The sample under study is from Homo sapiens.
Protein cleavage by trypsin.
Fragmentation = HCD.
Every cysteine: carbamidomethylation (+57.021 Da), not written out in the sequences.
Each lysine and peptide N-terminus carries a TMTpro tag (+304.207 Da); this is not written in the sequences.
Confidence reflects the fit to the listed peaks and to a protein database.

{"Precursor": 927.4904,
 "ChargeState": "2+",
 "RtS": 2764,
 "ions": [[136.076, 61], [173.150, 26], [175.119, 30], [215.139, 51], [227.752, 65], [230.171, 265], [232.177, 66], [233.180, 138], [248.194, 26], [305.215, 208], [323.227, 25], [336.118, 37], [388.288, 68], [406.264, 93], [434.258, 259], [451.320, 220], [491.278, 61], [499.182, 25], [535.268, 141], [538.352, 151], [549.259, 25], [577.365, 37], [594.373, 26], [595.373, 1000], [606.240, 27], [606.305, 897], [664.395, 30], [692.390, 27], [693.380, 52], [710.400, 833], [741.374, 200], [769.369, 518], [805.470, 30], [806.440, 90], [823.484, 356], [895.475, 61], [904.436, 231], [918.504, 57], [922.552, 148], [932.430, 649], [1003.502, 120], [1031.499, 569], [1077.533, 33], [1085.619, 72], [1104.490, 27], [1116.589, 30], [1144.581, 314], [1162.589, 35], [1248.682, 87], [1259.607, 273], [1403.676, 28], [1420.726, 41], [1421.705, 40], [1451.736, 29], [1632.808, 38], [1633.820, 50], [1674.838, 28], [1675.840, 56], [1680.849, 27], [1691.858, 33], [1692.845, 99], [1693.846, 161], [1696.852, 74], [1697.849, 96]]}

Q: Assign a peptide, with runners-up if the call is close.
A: EGDYYVLN(deam)GSK (secure)

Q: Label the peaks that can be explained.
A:
136.076  immonium Y
305.215  intact tag
336.118  int. GDY
406.264  a1
434.258  b1
451.320  y1
491.278  b2
499.182  int. GDYY
538.352  y2
577.365  y3-H2O
595.373  y3
606.305  b3
692.390  y4-H2O
693.380  y4-NH3
710.400  y4
741.374  a4
769.369  b4
805.470  y5-H2O
823.484  y5
904.436  a5
922.552  y6
932.430  b5
1003.502  a6
1031.499  b6
1085.619  y7
1116.589  a7
1144.581  b7
1248.682  y8
1259.607  b8
1403.676  b10
1420.726  y10

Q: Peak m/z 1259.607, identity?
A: The ion b8 accounts for m/z 1259.607: the first 8 residues (EGDYYVLN), charge 1+.